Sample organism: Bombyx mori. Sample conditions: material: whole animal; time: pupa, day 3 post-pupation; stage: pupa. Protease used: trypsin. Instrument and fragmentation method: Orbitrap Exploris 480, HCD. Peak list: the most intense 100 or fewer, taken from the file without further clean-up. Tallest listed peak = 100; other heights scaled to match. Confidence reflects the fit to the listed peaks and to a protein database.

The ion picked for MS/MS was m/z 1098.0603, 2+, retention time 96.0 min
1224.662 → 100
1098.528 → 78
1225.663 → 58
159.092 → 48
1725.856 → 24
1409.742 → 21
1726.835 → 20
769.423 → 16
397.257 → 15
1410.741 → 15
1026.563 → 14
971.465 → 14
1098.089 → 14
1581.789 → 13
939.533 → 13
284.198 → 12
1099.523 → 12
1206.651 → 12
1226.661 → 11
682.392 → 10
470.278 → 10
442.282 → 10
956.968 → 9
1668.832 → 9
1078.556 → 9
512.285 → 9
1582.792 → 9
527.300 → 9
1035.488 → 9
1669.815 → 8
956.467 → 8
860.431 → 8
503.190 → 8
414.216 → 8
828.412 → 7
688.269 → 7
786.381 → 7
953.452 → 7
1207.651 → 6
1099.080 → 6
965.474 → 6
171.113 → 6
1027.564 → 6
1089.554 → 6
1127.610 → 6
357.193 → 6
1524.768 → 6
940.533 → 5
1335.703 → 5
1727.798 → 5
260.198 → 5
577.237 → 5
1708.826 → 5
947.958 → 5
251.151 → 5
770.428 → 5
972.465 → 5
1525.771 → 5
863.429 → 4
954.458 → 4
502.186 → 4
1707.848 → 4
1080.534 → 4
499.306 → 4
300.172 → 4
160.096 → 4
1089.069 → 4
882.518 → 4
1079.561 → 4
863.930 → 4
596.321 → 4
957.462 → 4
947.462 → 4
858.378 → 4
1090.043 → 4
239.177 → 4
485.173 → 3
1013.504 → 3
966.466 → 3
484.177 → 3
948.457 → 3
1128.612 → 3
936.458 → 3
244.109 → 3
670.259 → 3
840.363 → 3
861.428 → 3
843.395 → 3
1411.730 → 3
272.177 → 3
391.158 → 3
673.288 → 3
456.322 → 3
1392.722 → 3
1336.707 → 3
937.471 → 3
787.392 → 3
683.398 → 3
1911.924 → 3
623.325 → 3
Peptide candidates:
- IGLWGSGDGQPTSGLSGLDHLK | 0.99
Molecular formula: C96H151N27O32
Monoisotopic mass: 2194.1018 Da
Precursor error: +1.9 ppm
Intensity explained: 70%
Protein: Malic enzyme (100101182, A0A8R2GBT1)
Position in protein: 73-94
Taxon: Bombyx mori
Observed mass: 2194.106 Da
Order taken from the database: I1-G2, G14-L15, G17-L18, L21-K22
Fragment annotation: 159.09 -> immonium W; 160.10 -> immonium W isotope; 171.11 -> b2; 244.11 -> internal WG; 251.15 -> internal HL; 260.20 -> y2; 272.18 -> internal LW-CO; 284.20 -> b3; 300.17 -> internal LW; 357.19 -> internal GLW; 397.26 -> y3; 414.22 -> internal GLWG; 442.28 -> a4; 470.28 -> b4; 499.31 -> a5; 512.29 -> y4; 527.30 -> b5; 596.32 -> b6-H2O; 682.39 -> y6; 683.40 -> y6 isotope; 769.42 -> y7; 770.43 -> y7 isotope; 786.38 -> b8; 843.40 -> b9; 863.43 -> y18^2+; 863.93 -> y18^2+ isotope; 939.53 -> y9; 940.53 -> y9 isotope; 947.46 -> y19-H2O^2+; 947.96 -> y19-NH3^2+; 948.46 -> y19-NH3^2+ isotope; 953.45 -> b10-H2O; 954.46 -> b10-H2O isotope; 956.47 -> y19^2+; 956.97 -> y19^2+ isotope; 957.46 -> y19^2+ 2nd isotope; 971.47 -> b10; 972.47 -> b10 isotope; 1026.56 -> y10; 1027.56 -> y10 isotope; 1089.55 -> p-NH3^2+; 1127.61 -> y11; 1128.61 -> y11 isotope; 1206.65 -> y12-H2O; 1207.65 -> y12-H2O isotope; 1224.66 -> y12; 1225.66 -> y12 isotope; 1226.66 -> y12 2nd isotope; 1335.70 -> y13-NH3; 1336.71 -> y13-NH3 isotope; 1392.72 -> y14-NH3; 1409.74 -> y14; 1410.74 -> y14 isotope; 1524.77 -> y15; 1525.77 -> y15 isotope; 1581.79 -> y16; 1582.79 -> y16 isotope; 1668.83 -> y17; 1707.85 -> y18-H2O; 1708.83 -> y18-NH3; 1725.86 -> y18; 1911.92 -> y19